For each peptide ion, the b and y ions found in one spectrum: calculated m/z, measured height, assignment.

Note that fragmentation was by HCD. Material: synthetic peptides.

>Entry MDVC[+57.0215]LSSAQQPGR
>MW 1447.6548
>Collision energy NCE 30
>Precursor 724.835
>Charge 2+
mass | Relative | annotation
--- | --- | ---
175.12 | 3 | y1
232.14 | 2 | y2
247.07 | 35 | b2
329.19 | 47 | y3
346.14 | 20 | b3
457.25 | 11 | y4
506.17 | 11 | b4
552.27 | 3 | y10^2
585.31 | 13 | y5
619.26 | 5 | b5
656.35 | 14 | y6
743.38 | 33 | y7
830.41 | 100 | y8
943.50 | 47 | y9
992.42 | 1 | b9
1103.53 | 40 | y10
1202.59 | 5 | y11
1317.62 | 4 | y12
$$$$

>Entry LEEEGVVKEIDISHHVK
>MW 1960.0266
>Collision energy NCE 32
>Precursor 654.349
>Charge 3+
mass | Relative | annotation
--- | --- | ---
147.11 | 21 | y1
243.13 | 86 | b2
246.18 | 6 | y2
372.18 | 13 | b3
383.24 | 16 | y3
520.30 | 5 | y4
603.34 | 6 | y10^2
607.33 | 23 | y5
621.32 | 8 | b11^2
652.87 | 14 | y11^2
702.40 | 6 | y12^2
720.42 | 26 | y6
730.91 | 38 | y13^2
795.44 | 34 | y14^2
835.44 | 23 | y7
859.96 | 100 | y15^2
924.48 | 57 | y16^2
948.53 | 17 | y8
1013.51 | 6 | b9
1077.57 | 23 | y9
1205.66 | 12 | y10
1304.73 | 6 | y11
$$$$

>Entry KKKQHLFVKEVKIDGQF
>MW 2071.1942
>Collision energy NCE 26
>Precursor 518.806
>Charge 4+
mass | Relative | annotation
--- | --- | ---
129.10 | 16 | b2^2
166.09 | 100 | y1
257.20 | 2 | b2
325.71 | 6 | b5^2
379.91 | 1 | b9^3
382.25 | 15 | b6^2
422.93 | 6 | b10^3
455.78 | 6 | b7^2
455.95 | 5 | b11^3
498.65 | 4 | b12^3
505.32 | 16 | b8^2
536.34 | 4 | b13^3
569.37 | 10 | b9^2
574.69 | 11 | b14^3
593.69 | 21 | b15^3
606.01 | 1 | y15^3
633.89 | 3 | b10^2
636.38 | 94 | b16^3
648.71 | 3 | y16^3
650.41 | 1 | b5
655.36 | 2 | y11^2
683.42 | 3 | b11^2
747.47 | 1 | b12^2
861.52 | 1 | b14^2
890.04 | 3 | b15^2
$$$$

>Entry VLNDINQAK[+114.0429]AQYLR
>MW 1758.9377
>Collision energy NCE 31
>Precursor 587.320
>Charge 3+
mass | Relative | annotation
--- | --- | ---
175.12 | 34 | y1
213.16 | 48 | b2
288.20 | 19 | y2
327.20 | 8 | b3
442.23 | 15 | b4
446.75 | 10 | y6^2
451.27 | 33 | y3
482.27 | 5 | y7^2
546.30 | 9 | y8^2
555.31 | 2 | b5
579.32 | 40 | y4
603.32 | 25 | y9^2
650.36 | 100 | y5
659.86 | 15 | y10^2
669.36 | 5 | b6
717.38 | 45 | y11^2
736.88 | 2 | b12^2
774.40 | 49 | y12^2
797.42 | 3 | b7
830.94 | 27 | y13^2
868.45 | 4 | b8
892.50 | 48 | y6
963.54 | 49 | y7
1091.60 | 23 | y8
1205.64 | 36 | y9
$$$$